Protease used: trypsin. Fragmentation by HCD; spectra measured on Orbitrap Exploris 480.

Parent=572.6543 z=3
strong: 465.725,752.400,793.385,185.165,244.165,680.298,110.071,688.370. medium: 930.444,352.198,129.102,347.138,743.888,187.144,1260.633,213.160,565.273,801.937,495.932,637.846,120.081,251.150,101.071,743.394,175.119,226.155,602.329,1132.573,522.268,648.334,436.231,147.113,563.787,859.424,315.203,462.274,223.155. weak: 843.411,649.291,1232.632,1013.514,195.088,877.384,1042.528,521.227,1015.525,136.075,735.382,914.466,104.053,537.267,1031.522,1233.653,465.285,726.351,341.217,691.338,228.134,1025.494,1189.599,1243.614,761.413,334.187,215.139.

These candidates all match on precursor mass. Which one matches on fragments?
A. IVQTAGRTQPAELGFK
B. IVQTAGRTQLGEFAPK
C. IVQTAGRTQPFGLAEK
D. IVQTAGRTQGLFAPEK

B. Matched b and y ions stand at 9 for A, 13 for B, 9 for C and 9 for D.

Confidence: 0.99
Explained peaks:
147.11  y1
244.17  y2
315.20  y3
462.27  y4
648.33  y6
761.41  y7
602.33  y11^2
637.85  y12^2
688.37  y13^2
752.40  y14^2
801.94  y15^2
213.16  b2
341.22  b3
129.10  y1-18
226.16  y2-18
743.89  y14-17^2
185.17  a2
101.07  Imm-Q
120.08  Imm-F
Further peaks fit a co-eluting peptide: LCSHIHFPMQSGSDR/3 at m/z 572.26, with y1 175.12, y5 521.23, y6 649.29, b6 691.34, y8 877.38